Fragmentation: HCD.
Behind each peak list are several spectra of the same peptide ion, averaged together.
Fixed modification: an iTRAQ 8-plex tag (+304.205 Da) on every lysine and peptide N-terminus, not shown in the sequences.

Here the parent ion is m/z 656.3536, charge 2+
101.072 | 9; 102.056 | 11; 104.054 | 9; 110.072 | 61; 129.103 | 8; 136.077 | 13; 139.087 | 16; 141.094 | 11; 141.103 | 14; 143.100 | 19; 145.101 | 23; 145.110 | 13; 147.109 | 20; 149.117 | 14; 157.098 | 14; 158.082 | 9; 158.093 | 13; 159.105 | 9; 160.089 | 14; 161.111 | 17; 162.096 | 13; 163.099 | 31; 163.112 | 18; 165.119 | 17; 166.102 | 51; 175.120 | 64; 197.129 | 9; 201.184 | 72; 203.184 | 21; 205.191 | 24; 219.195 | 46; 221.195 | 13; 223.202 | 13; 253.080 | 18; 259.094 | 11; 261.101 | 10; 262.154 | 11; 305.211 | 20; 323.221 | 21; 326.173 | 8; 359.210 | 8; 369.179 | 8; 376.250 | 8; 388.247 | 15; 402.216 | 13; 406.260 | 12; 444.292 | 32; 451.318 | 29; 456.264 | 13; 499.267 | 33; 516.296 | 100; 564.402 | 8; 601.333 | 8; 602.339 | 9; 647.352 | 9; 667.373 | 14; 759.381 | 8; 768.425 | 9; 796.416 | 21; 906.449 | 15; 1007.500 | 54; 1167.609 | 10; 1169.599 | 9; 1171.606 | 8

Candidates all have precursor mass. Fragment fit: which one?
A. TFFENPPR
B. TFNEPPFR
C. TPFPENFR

The peptide is TFNEPPFR (B). Matched b and y ions stand at 4 for A, 7 for B and 3 for C.

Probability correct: 99%
Assigned peaks:
imm E	102.06
y1-NH3	158.09
y1	175.12
tag ion	305.21
y3-NH3	402.22
b1	406.26
y4-NH3	499.27
y4	516.30
p-H2O^2+	647.35
b3	667.37
y6	759.38
a4	768.43
b4	796.42
y7	906.45